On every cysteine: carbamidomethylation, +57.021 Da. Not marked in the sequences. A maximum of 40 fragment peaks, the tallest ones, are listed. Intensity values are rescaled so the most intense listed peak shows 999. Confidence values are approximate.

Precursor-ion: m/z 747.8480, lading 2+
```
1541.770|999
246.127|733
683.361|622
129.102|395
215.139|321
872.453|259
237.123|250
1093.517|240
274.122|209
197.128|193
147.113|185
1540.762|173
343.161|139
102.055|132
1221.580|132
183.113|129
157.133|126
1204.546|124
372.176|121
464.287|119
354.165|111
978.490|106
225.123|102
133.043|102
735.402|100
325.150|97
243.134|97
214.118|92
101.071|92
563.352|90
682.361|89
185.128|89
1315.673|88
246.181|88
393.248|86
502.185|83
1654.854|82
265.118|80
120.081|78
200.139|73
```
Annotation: imm(Q) at 101.071; imm(F) at 120.081; y1-H2O at 129.102; a1 at 133.043; y1 at 147.113; a2 at 246.127; y2 at 246.181; b2 at 274.122; internal GDVA at 343.161; y3 at 393.248; y4 at 464.287; y5 at 563.352; y7 at 735.402; y9 at 978.490; y10 at 1093.517; y11-NH3 at 1204.546; y11 at 1221.580
Shortlist:
- CLQDDQGDVAFVK	secure, 99%
Modifications: only the fixed ones
Molecular formula: C63H99N17O23S
Matched intensity: 41%
Bond coverage: 9 of 12
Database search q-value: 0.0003
Neutral mass: 1493.681 Da

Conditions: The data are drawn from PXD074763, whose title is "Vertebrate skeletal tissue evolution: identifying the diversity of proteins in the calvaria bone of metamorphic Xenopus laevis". Sample: Xenopus laevis. Sample conditions: material: calvaria bone (frontoparietal); time: stage NF60 (metamorphic tadpole). Enzymatic digestion was performed using trypsin. The instrument used was Q Exactive HF-X. Fragment m/z values are singly charged equivalents where a charge could be assigned, and as recorded otherwise.